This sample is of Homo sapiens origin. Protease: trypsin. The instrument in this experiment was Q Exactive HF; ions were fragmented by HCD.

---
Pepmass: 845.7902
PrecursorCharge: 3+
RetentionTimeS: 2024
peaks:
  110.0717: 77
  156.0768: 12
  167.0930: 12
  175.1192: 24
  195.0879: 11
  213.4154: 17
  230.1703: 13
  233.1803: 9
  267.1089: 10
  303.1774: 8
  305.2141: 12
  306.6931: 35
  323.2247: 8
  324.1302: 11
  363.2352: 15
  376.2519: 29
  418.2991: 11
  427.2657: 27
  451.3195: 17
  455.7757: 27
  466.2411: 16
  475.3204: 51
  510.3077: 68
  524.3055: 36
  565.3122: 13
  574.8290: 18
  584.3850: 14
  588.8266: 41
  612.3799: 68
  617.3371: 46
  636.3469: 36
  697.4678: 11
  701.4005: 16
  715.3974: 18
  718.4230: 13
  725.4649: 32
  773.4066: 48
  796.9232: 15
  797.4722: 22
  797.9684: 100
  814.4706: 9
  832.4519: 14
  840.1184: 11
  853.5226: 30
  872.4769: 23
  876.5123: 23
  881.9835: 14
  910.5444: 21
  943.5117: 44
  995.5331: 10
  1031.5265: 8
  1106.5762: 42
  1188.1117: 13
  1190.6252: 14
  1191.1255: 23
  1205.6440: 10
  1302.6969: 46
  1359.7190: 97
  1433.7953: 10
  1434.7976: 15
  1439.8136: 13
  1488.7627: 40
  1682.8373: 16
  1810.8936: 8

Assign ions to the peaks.
y1 (175.12), y2 (303.18), y3 (466.24), y4 (565.31), y5 (636.35), y6 (773.41), y7 (872.48), y8 (943.51), y9 (1106.58), y10 (1205.64), y11 (1302.70), y12 (1359.72), y13 (1488.76), y15 (1682.84), y16 (1810.89), b1 (376.25), b2 (475.32), b3 (612.38), b3++ (306.69), b4 (725.46), b4++ (363.24), b5 (853.52), b5++ (427.27), b6 (910.54), b6++ (455.78), b7++ (524.31), b8++ (588.83), b9++ (617.34), b11++ (715.40), b12++ (796.92), b13++ (832.45), b14++ (881.98), a3 (584.39), a4 (697.47), precursor-NH3+++ (840.12), GH-CO internal (167.09), GH internal (195.09), HE internal (267.11), GHE internal (324.13), imm. H (110.07), whole tag (305.21)

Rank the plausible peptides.
(tmtpro)-AVHLQGHEGPVYAVHAVYQR, probability 99%

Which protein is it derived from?
Elongator complex protein 2 (ELP2, Q6IA86), residues 100 to 119.

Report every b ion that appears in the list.
b1, b2, b3, b4, b5, b6, b7, b8, b9, b11, b12, b13 and b14.